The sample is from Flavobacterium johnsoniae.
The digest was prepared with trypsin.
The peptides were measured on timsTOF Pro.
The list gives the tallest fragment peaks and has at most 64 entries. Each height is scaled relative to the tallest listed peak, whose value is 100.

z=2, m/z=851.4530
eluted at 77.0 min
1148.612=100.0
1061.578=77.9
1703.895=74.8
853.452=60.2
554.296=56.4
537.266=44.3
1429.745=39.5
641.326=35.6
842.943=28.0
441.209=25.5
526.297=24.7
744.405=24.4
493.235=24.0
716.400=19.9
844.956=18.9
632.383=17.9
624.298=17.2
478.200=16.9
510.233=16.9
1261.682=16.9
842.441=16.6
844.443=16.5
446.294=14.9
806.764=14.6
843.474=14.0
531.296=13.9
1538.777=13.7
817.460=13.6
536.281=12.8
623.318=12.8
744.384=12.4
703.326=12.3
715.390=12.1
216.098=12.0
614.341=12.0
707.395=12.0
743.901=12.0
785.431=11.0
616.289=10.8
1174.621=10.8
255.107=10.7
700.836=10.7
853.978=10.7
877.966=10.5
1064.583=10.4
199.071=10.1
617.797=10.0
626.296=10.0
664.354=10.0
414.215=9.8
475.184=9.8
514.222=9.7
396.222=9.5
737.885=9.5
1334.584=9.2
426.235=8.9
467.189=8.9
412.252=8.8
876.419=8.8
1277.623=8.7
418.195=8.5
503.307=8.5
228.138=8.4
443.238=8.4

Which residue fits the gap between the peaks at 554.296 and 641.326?
A residue mass of 87.032, that of serine (S), matches the observed gap of 87.030.

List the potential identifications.
NTGPALSPFNAWVLSK 0.99

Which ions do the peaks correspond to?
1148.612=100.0 y10+
1061.578=77.9 y9+
1703.895=74.8 unassigned
853.452=60.2 unassigned
554.296=56.4 b6+
537.266=44.3 b6-NH3+
1429.745=39.5 unassigned
641.326=35.6 b7+
842.943=28.0 precursor-NH3++
441.209=25.5 b5+
526.297=24.7 a6+
744.405=24.4 unassigned
493.235=24.0 unassigned
716.400=19.9 unassigned
844.956=18.9 unassigned
632.383=17.9 y5+
624.298=17.2 b7-NH3+
478.200=16.9 unassigned
510.233=16.9 unassigned
1261.682=16.9 y11+
842.441=16.6 precursor-H2O++
844.443=16.5 unassigned
446.294=14.9 y4+
806.764=14.6 unassigned
843.474=14.0 unassigned
531.296=13.9 y9++
1538.777=13.7 b15-NH3+
817.460=13.6 y7+
536.281=12.8 b6-H2O+
623.318=12.8 b7-H2O+
744.384=12.4 unassigned
703.326=12.3 unassigned
715.390=12.1 y13++
216.098=12.0 b2+
614.341=12.0 unassigned
707.395=12.0 unassigned
743.901=12.0 y14++
785.431=11.0 y15-H2O++
616.289=10.8 int. PFNAW
1174.621=10.8 unassigned
255.107=10.7 b3-H2O+
700.836=10.7 unassigned
853.978=10.7 unassigned
877.966=10.5 unassigned
1064.583=10.4 unassigned
199.071=10.1 b2-NH3+
617.797=10.0 unassigned
626.296=10.0 unassigned
664.354=10.0 unassigned
414.215=9.8 unassigned
475.184=9.8 unassigned
514.222=9.7 unassigned
396.222=9.5 unassigned
737.885=9.5 unassigned
1334.584=9.2 unassigned
426.235=8.9 unassigned
467.189=8.9 unassigned
412.252=8.8 unassigned
876.419=8.8 unassigned
1277.623=8.7 unassigned
418.195=8.5 unassigned
503.307=8.5 unassigned
228.138=8.4 unassigned
443.238=8.4 unassigned

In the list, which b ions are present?
b2, b5, b6 and b7.

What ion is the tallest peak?
The peak at m/z 1148.612 belongs to y10+, i.e. the last 10 residues (SPFNAWVLSK), charge 1+.

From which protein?
O-succinylhomoserine sulfhydrylase (metZ, A0A1J7CB06), residues 237 to 252.